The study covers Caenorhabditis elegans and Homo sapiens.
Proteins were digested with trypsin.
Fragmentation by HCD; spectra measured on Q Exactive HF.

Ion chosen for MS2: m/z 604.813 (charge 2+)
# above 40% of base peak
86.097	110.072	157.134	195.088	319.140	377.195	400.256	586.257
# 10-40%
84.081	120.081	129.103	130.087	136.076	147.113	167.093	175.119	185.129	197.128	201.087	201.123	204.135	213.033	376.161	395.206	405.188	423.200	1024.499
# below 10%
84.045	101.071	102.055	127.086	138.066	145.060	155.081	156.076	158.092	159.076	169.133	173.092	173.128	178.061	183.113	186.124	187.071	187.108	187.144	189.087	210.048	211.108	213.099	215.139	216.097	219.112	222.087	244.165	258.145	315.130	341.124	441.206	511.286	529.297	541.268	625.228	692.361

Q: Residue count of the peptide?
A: Residues: 12.

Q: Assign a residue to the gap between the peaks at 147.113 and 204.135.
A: The residue matching the gap of 57.022 is glycine (G), residue mass 57.021.

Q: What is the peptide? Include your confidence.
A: AISGSTYEPVGK - 99%

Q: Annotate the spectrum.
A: 84.045 = imm E-H2O, 84.081 = imm K-NH3, 86.097 = imm L/I, 102.055 = imm E, 129.103 = y1-H2O, 130.087 = y1-NH3, 136.076 = imm Y, 147.113 = y1, 157.134 = a2, 185.129 = b2, 186.124 = y2-H2O, 187.108 = y2-NH3, 204.135 = y2, 244.165 = a3, 258.145 = int ISG, 400.256 = y4, 511.286 = y5-H2O, 529.297 = y5, 692.361 = y6, 1024.499 = y10